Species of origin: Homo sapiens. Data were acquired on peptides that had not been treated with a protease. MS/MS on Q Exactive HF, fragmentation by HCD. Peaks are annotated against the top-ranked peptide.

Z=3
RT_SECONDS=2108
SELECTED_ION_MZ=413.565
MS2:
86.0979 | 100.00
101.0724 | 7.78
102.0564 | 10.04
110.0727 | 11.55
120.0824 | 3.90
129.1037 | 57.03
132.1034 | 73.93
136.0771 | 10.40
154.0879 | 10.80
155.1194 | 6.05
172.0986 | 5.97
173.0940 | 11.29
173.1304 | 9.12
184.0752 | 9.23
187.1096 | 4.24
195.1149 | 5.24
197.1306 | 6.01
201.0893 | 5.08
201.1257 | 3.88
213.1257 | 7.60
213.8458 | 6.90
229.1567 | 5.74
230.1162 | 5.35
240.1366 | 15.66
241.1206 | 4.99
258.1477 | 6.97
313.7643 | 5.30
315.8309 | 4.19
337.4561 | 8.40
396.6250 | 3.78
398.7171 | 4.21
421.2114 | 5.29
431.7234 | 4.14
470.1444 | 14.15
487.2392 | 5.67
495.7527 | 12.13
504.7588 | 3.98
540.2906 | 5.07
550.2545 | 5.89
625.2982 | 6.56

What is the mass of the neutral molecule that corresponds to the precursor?
With 1.00728 as the proton mass, (m/z − 1.00728) × 3 = 1237.673 Da.

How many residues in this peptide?
10 residues in total.

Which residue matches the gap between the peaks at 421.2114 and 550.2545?
The gap is 129.0431, which matches glutamate (E), residue mass 129.0426.

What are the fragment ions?
- 132.1034: y1
- 258.1477: b2
- 421.2114: b3
- 550.2545: b4
- 504.7588: b8^2
- 240.1366: b2-18
- 241.1206: b2-17
- 495.7527: b8-18^2
- 173.1304: internal TV-28
- 201.1257: internal TV
- 230.1162: internal TQ
- 86.0979: imm(L/I)
- 101.0724: imm(Q)
- 102.0564: imm(E)
- 136.0771: imm(Y)

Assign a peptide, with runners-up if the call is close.
KEYEKTQTVL
Match confidence: 0.99

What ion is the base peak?
The identity of the m/z 86.0979 peak is imm(L/I): the immonium ion of leucine or isoleucine.

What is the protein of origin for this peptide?
Sarcolemmal membrane-associated protein (SLMAP, Q14BN4), residues 752 to 761.